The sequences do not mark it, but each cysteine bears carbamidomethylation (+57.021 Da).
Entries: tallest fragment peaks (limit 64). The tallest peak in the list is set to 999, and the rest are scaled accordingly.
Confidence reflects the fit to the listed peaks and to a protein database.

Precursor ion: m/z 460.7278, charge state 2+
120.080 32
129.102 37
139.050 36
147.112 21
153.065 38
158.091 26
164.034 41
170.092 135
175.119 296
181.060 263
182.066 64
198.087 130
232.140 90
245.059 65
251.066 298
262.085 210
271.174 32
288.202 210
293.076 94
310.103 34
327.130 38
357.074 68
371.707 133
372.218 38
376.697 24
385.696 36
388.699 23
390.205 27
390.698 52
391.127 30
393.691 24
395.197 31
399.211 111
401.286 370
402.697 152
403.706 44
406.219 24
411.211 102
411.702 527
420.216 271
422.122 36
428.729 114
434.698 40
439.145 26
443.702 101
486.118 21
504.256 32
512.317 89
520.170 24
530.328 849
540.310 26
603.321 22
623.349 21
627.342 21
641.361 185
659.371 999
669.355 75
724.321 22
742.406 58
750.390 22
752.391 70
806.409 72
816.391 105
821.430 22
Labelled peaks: 158.091 [y1-NH3] | 175.119 [y1] | 198.087 [b2-CH4SO] | 245.059 [b2-NH3] | 262.085 [b2] | 271.174 [y2-NH3] | 288.202 [y2] | 327.130 [b3-CH4SO] | 371.707 [y6-CH4SO^2+] | 391.127 [b3] | 395.197 [y6-NH3^2+] | 401.286 [y3] | 403.706 [y6^2+] | 428.729 [prec-CH4SO^2+] | 512.317 [y4-H2O] | 520.170 [b4] | 530.328 [y4] | 641.361 [y5-H2O] | 659.371 [y5] | 742.406 [y6-CH4SO] | 806.409 [y6]
Ranking: {"NM(+15.99)EELIR": "99%"}
Molecular formula: C37H65N11O14S
Share of listed intensity explained: 55%
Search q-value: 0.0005
Precursor neutral mass: 919.441 Da

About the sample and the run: Enzyme used for proteolysis: trypsin. The instrument in this experiment was LTQ Orbitrap Elite; ions were fragmented by HCD.